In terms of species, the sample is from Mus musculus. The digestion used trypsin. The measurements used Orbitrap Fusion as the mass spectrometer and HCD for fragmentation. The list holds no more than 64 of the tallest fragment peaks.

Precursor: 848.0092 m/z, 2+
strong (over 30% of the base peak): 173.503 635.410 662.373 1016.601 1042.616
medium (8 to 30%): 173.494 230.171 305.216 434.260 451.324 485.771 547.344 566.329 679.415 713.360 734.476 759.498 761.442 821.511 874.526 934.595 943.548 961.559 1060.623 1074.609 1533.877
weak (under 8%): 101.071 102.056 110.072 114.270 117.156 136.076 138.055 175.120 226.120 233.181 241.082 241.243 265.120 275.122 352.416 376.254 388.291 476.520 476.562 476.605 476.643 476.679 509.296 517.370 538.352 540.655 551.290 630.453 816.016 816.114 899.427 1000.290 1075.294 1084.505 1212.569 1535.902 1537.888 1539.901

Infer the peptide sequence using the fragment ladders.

A neutral mass of 1694.004 Da follows from the precursor at m/z 848.0092 with charge 2+.

y-ion ladder, read starting at the C-terminus, from H2O plus a proton (19.018):
y1 451.324: +432.306 = K(+304.21)
y2 538.352: +87.028 = S
y3 635.410: +97.058 = P
y4 734.476: +99.066 = V
y5 821.511: +87.035 = S
y6 934.595: +113.084 = L/I
Taking the last y ion from MH+ leaves 760.42 = an unresolved gap

With a proton (1.007) as the starting point, the b ladder from the N-terminus reads:
b1 434.260: +433.253 = E with the terminal +304.21
b2 547.344: +113.084 = L/I
b3 662.373: +115.029 = D
b4 761.442: +99.069 = V
b5 874.526: +113.084 = L/I
b6 961.559: +87.033 = S
b7 1060.623: +99.064 = V
Last b ion to MH+ minus water: 616.38 = an unresolved gap

The spectrum is assigned to (tmtpro)-EIDVISVPSK(tmtpro), calculated mass 1694.011 Da. The masses do not tell L from I, so that choice is not read from the ladders.

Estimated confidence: 0.90
Matched peaks: 102.056 [imm(E)] | 305.216 [tag ion] | 434.260 [b1] | 451.324 [y1] | 538.352 [y2] | 547.344 [b2] | 635.410 [y3] | 662.373 [b3] | 734.476 [y4] | 761.442 [b4] | 821.511 [y5] | 874.526 [b5] | 934.595 [y6] | 943.548 [b6-H2O] | 961.559 [b6] | 1042.616 [b7-H2O] | 1060.623 [b7]